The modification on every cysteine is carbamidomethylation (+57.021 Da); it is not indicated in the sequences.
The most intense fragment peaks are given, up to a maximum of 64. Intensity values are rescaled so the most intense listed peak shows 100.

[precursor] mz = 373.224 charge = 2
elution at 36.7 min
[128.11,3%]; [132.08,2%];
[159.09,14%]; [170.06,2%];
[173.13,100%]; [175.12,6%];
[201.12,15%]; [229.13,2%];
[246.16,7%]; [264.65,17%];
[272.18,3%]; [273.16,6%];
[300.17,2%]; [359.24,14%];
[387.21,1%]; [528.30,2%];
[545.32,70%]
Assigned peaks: y1 +R = 175.12; y2 +A = 246.16; y3 +L = 359.24; y4 +W = 545.32; y4²⁺ = 273.16; b2 +SI = 201.12; b3 +W = 387.21; y2-NH3 = 229.13; y4-NH3 = 528.30; y4-NH3²⁺ = 264.65; a2 = 173.13; int. IW-CO = 272.18; int. IW = 300.17; imm W = 159.09
Best hit: SIWLAR 95%
Chemical formula: C35H56N10O8
Monoisotopic mass: 744.4283 Da
Share of listed intensity explained: 98%
Bonds covered: 4 of 5
Neutral mass: 744.433 Da
Stretches of unproven order: S1-I2

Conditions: The sample comes from Homo sapiens. The protease here was trypsin. The method of fragmentation was HCD.